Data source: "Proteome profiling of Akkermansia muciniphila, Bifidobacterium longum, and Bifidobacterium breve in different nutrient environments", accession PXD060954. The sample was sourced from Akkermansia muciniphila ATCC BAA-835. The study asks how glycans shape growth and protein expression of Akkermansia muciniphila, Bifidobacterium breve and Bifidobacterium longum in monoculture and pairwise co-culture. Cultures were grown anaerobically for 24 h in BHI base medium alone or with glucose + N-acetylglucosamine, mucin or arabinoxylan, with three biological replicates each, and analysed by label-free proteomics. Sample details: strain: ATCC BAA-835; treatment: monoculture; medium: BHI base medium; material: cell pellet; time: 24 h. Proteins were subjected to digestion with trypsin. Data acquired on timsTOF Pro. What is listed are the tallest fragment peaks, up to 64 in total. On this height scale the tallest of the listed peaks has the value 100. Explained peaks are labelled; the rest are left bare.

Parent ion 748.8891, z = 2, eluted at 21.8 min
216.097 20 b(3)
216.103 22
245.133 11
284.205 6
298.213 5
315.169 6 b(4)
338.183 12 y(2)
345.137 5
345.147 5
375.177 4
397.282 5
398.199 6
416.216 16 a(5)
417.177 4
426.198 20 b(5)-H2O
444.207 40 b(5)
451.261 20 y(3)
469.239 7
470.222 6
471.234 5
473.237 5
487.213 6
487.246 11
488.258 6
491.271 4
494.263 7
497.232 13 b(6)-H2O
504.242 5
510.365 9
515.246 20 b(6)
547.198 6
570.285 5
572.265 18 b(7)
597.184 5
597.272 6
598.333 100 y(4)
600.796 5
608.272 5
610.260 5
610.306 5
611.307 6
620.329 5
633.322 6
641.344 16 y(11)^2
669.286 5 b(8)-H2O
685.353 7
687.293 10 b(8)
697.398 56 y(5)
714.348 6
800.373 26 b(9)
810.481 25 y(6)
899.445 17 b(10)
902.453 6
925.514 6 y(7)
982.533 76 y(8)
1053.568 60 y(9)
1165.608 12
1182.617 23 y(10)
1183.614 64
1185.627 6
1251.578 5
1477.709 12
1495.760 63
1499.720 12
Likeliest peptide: SGAVEAGDLVFLYR
Probability correct: 99%
Competing matches: none
Mods: none | Elemental formula: C68H105N17O21 | Theoretical neutral mass: 1495.7671 Da | Precursor error: -2.3 ppm | Cleavages seen: 10 of 13 | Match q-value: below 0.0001 | Protein's organism: Akkermansia muciniphila | Measured neutral mass: 1495.764 Da | Order not shown by the fragments: S1-A3, Y13-R14